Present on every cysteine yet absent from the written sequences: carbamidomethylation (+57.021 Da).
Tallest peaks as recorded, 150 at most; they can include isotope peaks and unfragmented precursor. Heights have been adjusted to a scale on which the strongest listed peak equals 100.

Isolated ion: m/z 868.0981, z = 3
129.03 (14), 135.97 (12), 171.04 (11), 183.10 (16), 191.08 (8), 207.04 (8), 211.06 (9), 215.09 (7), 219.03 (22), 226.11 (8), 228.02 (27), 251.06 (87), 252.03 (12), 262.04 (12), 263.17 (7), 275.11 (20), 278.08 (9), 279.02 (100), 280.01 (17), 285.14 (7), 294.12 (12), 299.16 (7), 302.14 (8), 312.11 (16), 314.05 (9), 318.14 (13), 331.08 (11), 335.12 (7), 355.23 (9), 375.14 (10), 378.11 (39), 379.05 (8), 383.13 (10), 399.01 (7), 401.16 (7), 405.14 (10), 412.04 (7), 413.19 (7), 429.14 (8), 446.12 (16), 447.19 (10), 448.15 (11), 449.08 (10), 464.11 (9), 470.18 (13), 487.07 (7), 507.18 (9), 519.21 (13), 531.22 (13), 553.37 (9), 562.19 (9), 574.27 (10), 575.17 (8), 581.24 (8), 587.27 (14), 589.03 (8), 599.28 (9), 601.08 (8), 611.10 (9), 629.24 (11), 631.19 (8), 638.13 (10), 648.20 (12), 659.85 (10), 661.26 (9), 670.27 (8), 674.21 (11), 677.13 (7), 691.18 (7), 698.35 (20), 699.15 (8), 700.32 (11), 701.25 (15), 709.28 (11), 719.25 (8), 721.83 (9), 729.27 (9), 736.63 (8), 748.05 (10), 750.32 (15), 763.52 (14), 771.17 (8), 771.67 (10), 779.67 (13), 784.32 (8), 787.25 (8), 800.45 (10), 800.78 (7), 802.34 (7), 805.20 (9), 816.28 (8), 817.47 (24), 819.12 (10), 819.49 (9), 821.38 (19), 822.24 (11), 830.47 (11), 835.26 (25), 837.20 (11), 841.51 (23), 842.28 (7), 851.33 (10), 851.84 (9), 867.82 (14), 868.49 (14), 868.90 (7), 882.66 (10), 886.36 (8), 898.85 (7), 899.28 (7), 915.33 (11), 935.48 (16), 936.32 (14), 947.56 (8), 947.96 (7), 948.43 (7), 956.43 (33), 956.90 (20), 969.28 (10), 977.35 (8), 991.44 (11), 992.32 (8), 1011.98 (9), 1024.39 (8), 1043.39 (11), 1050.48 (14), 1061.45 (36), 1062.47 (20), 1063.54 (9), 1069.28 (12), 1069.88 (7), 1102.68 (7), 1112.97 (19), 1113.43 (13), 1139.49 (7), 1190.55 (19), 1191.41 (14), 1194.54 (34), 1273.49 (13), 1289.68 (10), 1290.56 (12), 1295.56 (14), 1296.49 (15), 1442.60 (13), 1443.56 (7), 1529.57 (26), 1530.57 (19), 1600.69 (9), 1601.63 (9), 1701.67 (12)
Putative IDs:
- DYVANQPLTASFTGSDNAYNVVKK	99%
PTMs: none
Calculated monoisotopic mass: 2601.2711 Da
Matched intensity: 31%
Bond coverage: 14 of 23
Species: Trichodesmium erythraeum
Observed mass: 2601.272 Da
Residues the ladder does not order: D1-Y2, A4-Q6, P7-L8, A10-S11, G14-S15, N20-V22
Identified fragments: 275.11 (y2), 587.27 (y5), 294.12 (y5^2), 750.32 (y6), 821.38 (y7), 935.48 (y8), 1050.48 (y9), 1194.54 (y11), 1295.56 (y12), 648.20 (y12^2), 1442.60 (y13), 721.83 (y13^2), 1600.69 (y15), 800.78 (y15^2), 851.33 (y16^2), 956.43 (y18^2), 1112.97 (y21^2), 279.02 (b2), 378.11 (b3), 691.18 (b6), 129.03 (y1-18), 898.85 (y17-18^2), 674.21 (b6-17), 771.17 (b7-17), 251.06 (a2), 135.97 (Imm-Y), 379.05 (b3 M+1), 822.24 (y7 M+1), 1443.56 (y13 M+1), 1601.63 (y15 M+1)

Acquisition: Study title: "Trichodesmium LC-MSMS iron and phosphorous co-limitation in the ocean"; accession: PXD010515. The sample is from Trichodesmium erythraeum IMS101. The proteins had been digested by trypsin. Source instrument: Orbitrap Fusion. MS2 resolution: low (0.5 m/z tolerance).